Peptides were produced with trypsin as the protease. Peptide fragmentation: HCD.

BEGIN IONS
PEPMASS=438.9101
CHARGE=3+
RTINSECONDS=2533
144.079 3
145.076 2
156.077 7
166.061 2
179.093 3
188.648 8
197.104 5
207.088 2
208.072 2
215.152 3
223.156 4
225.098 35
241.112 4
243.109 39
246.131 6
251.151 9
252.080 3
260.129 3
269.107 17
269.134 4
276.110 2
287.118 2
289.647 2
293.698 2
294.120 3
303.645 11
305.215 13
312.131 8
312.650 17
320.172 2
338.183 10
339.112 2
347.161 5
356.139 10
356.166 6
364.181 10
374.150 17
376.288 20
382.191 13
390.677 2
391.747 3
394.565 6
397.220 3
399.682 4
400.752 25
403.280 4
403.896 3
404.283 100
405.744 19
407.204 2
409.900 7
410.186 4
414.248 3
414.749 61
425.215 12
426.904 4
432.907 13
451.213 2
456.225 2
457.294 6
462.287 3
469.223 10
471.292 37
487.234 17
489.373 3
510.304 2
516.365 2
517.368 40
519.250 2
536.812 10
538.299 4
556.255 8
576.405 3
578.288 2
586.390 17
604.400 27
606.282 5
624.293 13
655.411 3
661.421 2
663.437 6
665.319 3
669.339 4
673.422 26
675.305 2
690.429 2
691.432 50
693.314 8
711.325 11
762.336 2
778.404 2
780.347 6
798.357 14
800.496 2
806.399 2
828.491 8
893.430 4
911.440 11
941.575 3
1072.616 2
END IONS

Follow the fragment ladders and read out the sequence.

The precursor m/z of 438.9101 at charge 3+ translates to a neutral mass of 1313.708 Da.

y-ion series, C-terminus onward, starting at 19.018 (water plus a proton):
y2 243.109: +224.091 = possibly H + S
y3 374.150: +131.041 = M
y4 487.234: +113.084 = L/I
y5 624.293: +137.059 = H
y6 711.325: +87.032 = S
y7 798.357: +87.032 = S
y8 911.440: +113.083 = L/I
Subtract the last y ion from the whole peptide (MH+): 403.28 = V with the terminal +304.21

b ions read from the N-terminal end; the starting point is a proton (1.007):
b1 404.283: +403.276 = V with the terminal +304.21
b2 517.368: +113.085 = L/I
b3 604.400: +87.032 = S
b4 691.432: +87.032 = S
b5 828.491: +137.059 = H
b6 941.575: +113.084 = L/I
b7 1072.616: +131.041 = M
From the final b ion to the full peptide (MH+, water subtracted): 224.09 = possibly H + S

Combined: (tmtpro)-VLSSHLM{224.091}. These steps give only the mass of each gap. L = Leu or Ile.

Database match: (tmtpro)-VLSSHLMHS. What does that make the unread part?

224.091 Da is HS, whose residues add up to 224.091.
Whole peptide: calculated 1313.709 Da, measured 1313.708.

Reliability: 99%
Matched peaks: b1 at 404.283; b5^2 at 414.749; b4 at 691.432; b2 at 517.368; y2 at 243.109; b6^2 at 471.292; y2-H2O at 225.098; b3 at 604.400; b4-H2O at 673.422; a1 at 376.288; b5-H2O^2 at 405.744; y5^2 at 312.650; y4 at 487.234; b3-H2O at 586.390; int MH at 269.107; y3 at 374.150; y7 at 798.357; int HLM at 382.191; cleaved tag at 305.215; y5 at 624.293; parent-H2O^3 at 432.907; int LSSH at 425.215; y6 at 711.325; y5-H2O^2 at 303.645; y8 at 911.440; y3-H2O at 356.139; int SHL at 338.183; y4-H2O at 469.223; b7^2 at 536.812; int HL at 251.151; b5 at 828.491; y6-H2O at 693.314; int SSH at 312.131; y6^2 at 356.166; a4 at 663.437; y7-H2O at 780.347; y5-H2O at 606.282; y6-H2O^2 at 347.161; y8-H2O at 893.430; y7^2 at 399.682; int MH-CO at 241.112; int HL-CO at 223.156; b6-H2O^2 at 462.287; b6 at 941.575; a3 at 576.405; int SSH-H2O at 294.120; a2 at 489.373; b7 at 1072.616; int HLMH at 519.250; y7-H2O^2 at 390.677; int SHL-H2O at 320.172; y8^2 at 456.225; a5 at 800.496